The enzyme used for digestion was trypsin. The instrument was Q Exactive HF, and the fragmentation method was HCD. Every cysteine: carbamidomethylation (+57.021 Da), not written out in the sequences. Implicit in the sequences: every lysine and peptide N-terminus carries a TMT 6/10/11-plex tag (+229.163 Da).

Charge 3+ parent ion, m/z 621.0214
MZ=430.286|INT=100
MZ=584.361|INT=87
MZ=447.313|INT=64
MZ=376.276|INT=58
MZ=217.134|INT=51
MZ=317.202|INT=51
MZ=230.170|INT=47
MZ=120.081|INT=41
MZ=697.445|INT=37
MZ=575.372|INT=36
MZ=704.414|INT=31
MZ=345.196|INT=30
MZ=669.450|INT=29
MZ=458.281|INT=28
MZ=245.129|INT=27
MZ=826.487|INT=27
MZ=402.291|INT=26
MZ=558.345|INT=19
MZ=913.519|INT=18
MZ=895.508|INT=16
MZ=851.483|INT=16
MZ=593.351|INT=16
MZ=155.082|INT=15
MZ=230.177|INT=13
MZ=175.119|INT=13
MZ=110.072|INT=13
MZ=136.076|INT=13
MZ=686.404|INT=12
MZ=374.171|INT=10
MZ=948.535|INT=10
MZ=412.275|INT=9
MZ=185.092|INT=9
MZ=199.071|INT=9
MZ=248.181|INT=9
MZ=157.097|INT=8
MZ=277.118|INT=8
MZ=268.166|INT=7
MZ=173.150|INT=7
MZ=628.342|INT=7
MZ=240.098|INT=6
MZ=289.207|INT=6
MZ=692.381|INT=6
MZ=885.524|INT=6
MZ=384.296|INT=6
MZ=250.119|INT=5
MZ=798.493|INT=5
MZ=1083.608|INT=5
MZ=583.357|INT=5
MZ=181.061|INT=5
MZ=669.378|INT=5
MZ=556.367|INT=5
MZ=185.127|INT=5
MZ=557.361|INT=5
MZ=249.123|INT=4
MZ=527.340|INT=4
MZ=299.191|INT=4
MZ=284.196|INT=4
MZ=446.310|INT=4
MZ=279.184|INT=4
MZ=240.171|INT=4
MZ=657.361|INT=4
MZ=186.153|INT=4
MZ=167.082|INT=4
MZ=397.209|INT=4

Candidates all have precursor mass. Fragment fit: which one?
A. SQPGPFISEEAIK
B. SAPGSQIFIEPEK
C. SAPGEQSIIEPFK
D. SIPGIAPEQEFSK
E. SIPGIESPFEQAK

E, sequence SIPGIESPFEQAK. A count of matched b and y ions gives 2 for A, 2 for B, 2 for C, 6 for D and 13 for E.

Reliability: 99%
Fragment annotation: 120.081: imm(F), 155.082: internal PG, 157.097: internal SP-CO, 167.082: internal SP-H2O, 185.092: internal SP, 217.134: internal PF-CO, 230.170: cleaved tag, 245.129: internal PF, 249.123: internal FE-CO, 268.166: internal IPG, 277.118: internal FE, 289.207: a1+, 317.202: b1+, 374.171: internal PFE, 376.276: y1+, 397.209: internal PGIE, 402.291: a2+, 412.275: b2-H2O+, 430.286: b2+, 447.313: y2+, 527.340: b3+, 556.367: a4+, 557.361: y3-H2O+, 558.345: y3-NH3+, 575.372: y3+, 584.361: b4+, 669.450: a5+, 686.404: y4-H2O+, 697.445: b5+, 704.414: y4+, 798.493: a6+, 826.487: b6+, 851.483: y5+, 885.524: a7+, 895.508: b7-H2O+, 913.519: b7+, 948.535: y6+